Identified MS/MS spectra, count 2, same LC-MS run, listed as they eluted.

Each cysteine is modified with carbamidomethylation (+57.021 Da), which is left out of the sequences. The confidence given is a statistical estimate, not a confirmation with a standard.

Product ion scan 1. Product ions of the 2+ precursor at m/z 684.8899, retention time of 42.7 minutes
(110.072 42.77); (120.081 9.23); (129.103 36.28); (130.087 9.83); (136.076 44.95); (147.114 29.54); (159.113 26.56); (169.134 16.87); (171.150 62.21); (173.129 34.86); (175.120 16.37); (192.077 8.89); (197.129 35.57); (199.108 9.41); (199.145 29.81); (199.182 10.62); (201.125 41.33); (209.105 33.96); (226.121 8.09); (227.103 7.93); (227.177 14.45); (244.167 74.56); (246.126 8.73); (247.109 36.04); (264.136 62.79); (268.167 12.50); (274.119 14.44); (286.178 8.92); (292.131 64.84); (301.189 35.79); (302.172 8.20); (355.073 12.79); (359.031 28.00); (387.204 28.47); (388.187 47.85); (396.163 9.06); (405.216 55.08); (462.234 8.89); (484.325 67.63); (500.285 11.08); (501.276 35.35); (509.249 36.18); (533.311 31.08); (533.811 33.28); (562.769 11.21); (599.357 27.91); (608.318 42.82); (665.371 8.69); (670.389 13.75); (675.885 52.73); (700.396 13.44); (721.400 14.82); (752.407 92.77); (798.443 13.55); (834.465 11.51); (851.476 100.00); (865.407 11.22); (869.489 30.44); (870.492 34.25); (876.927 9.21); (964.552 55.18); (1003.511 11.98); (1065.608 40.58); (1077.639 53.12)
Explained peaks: 147.114 is y1+ +K, 244.167 is y2+ +P, 665.371 is y6+, 752.407 is y7+ +S, 851.476 is y8+ +V, 964.552 is y9+ +L, 1077.639 is y10+ +L, 292.131 is b2+ +QY, 405.216 is b3+ +L, 129.103 is y1-H2O+, 130.087 is y1-NH3+, 274.119 is b2-H2O+, 387.204 is b3-H2O+, 388.187 is b3-NH3+, 500.285 is b4-H2O+, 501.276 is b4-NH3+, 599.357 is b5-H2O+, 264.136 is a2+, 675.885 is parent-H2O++, 199.182 is int(LL-CO), 227.177 is int(LL), 396.163 is int(SNGH), 110.072 is imm(H), 136.076 is imm(Y)
Potential peptides: {"QYLLVSNGHLPK": "very high"}

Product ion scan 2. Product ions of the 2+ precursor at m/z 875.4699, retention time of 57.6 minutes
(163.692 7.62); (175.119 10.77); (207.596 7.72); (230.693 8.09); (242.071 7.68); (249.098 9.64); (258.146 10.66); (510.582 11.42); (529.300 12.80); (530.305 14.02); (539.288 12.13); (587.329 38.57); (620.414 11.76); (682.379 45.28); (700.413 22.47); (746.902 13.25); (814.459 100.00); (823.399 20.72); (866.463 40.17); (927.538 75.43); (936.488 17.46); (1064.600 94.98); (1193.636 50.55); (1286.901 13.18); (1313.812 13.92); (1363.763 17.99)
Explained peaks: 175.119 is y1+ +R, 530.305 is y5+, 587.329 is y6+ +G, 700.413 is y7+ +L, 814.459 is y8+ +N, 927.538 is y9+ +L, 1064.600 is y10+ +H, 1193.636 is y11+ +E, 1363.763 is y13+ +GL, 682.379 is y13++, 746.902 is y14++ +E, 258.146 is b3+ +SGL, 823.399 is b8+, 936.488 is b9+ +L, 539.288 is b6-H2O+, 866.463 is parent-H2O++
Potential peptides: {"SGLEGLEHLNLGGNAIR": "very high"}

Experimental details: Source organism: Homo sapiens. Spectra were acquired by HCD fragmentation.